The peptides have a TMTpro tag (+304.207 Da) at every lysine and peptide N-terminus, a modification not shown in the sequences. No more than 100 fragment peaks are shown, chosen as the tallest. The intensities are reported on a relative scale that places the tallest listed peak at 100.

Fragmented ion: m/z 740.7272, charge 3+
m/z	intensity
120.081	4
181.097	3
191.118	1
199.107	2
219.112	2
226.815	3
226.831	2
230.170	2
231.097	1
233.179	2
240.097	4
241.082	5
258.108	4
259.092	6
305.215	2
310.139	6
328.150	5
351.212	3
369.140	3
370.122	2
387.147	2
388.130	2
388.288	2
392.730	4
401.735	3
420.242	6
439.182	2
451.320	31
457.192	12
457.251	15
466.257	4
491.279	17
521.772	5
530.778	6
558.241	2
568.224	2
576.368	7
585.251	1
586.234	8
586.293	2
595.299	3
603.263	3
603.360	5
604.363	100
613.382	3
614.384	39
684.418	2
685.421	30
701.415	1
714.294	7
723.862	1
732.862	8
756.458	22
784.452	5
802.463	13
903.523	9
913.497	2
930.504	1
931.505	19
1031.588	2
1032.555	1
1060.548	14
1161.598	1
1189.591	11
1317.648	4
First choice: DALPTEEEQFAAYK
Match probability: 0.99
Not ruled out: n/a
Mods: only the fixed ones | Elemental formula: C88[13C]14H156N18[15N]4O32 | Theoretical neutral mass: 2219.1607 Da | Mass error: -0.4 ppm | Bonds covered: 13 of 13 | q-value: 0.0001 | Measured neutral mass: 2219.160 Da | Order taken from the database: none
Peak annotations: 120.081 immonium F, 181.097 int(PT-H2O), 191.118 int(FA-CO), 199.107 int(PT), 219.112 int(FA), 231.097 int(TE), 240.097 int(EQ-H2O), 241.082 int(EE-H2O), 258.108 int(EQ), 259.092 int(EE), 305.215 tag ion, 310.139 int(PTE-H2O), 328.150 int(PTE), 420.242 b1+, 451.320 y1+, 457.192 int(PTEE), 491.279 b2+, 576.368 a3+, 586.234 int(PTEEE), 604.363 b3+, 614.384 y2+, 685.421 y3+, 701.415 b4+, 714.294 int(PTEEEQ), 756.458 y4+, 784.452 b5-H2O+, 802.463 b5+, 903.523 y5+, 913.497 b6-H2O+, 931.505 b6+, 1031.588 y6+, 1032.555 a7+, 1060.548 b7+, 1161.598 a8+, 1189.591 b8+, 1317.648 b9+

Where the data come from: Digestion was done with trypsin. The mass spectrometer used for acquisition was Orbitrap Fusion Lumos.